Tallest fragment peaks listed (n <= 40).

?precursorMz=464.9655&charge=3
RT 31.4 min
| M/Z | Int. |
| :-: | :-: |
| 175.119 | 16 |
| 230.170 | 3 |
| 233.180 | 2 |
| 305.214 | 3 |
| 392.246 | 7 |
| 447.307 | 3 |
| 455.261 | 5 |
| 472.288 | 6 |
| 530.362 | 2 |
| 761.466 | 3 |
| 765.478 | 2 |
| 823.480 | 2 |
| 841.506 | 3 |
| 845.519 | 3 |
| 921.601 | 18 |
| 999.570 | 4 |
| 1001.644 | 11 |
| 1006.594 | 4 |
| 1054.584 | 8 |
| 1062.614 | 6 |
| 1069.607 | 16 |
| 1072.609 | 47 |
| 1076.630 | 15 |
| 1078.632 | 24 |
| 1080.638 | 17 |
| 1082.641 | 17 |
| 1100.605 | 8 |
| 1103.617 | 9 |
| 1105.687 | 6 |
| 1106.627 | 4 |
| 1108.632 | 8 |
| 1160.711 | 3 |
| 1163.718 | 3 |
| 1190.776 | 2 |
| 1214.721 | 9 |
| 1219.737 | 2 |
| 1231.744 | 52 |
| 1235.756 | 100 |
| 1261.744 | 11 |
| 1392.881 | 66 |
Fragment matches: y1 at 175.119; cleaved tag at 305.214; b1 at 392.246; y4-NH3 at 455.261; y4 at 472.288; b3 at 921.601; y6 at 1001.644; b5 at 1105.687; precursor at 1392.881
Suggested sequence: (+304.21)-SPK(+304.21)PSLR (very likely, 90%)
Modifications: a TMTpro tag on the N-terminus and a TMTpro tag on K3
Molecular formula: C50[13C]14H111N13[15N]4O16
Theoretical neutral mass: 1391.8746 Da
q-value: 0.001
Neutral mass: 1391.875 Da
Order not fixed by the main ion series: P2-K3, P4-S5

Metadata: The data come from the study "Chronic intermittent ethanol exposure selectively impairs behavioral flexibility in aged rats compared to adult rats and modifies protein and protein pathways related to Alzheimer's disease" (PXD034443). The sample was prepared from Rattus norvegicus. Experimental condition: material: hippocampus; time: aged (70 weeks old at start); tmt mix: ethanol gavage and water gavage rats; fraction: 15. The digestion used trypsin. Which instrument? Q Exactive HF.